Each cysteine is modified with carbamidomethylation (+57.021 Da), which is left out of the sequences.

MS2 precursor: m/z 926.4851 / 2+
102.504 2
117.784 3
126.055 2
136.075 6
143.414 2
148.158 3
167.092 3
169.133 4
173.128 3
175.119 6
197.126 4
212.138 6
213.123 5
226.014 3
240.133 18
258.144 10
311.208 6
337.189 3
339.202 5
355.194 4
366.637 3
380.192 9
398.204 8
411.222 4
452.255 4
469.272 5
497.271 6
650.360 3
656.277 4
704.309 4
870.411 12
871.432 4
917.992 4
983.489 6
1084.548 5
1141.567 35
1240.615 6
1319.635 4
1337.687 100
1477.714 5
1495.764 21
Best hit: VGTVGTPVGTITLSCAYR (confident)
Modifications: only the fixed ones
Elemental formula: C80H134N22O26S
Theoretical neutral mass: 1850.9560 Da
Mass error: -0.2 ppm
Share of listed intensity explained: 72%
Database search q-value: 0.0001
Observed mass: 1850.956 Da
Stretches of unproven order: V1-T3, G5-T6, T12-L13, S14-Y17
Fragment ions: immonium Y at 136.075, int PV-CO at 169.133, y1 at 175.119, int PV at 197.126, b3-H2O at 240.133, b3 at 258.144, b4-H2O at 339.202, int VGTP at 355.194, b6-H2O at 497.271, y5 at 656.277, y7 at 870.411, y8 at 983.489, y9 at 1084.548, y10 at 1141.567, y11 at 1240.615, y12 at 1337.687, y14 at 1495.764

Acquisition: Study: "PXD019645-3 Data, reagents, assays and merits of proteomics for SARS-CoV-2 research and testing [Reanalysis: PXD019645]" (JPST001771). Sample details: material: cells. enzyme=trypsin. Mass spectrometer used: Orbitrap Fusion Lumos.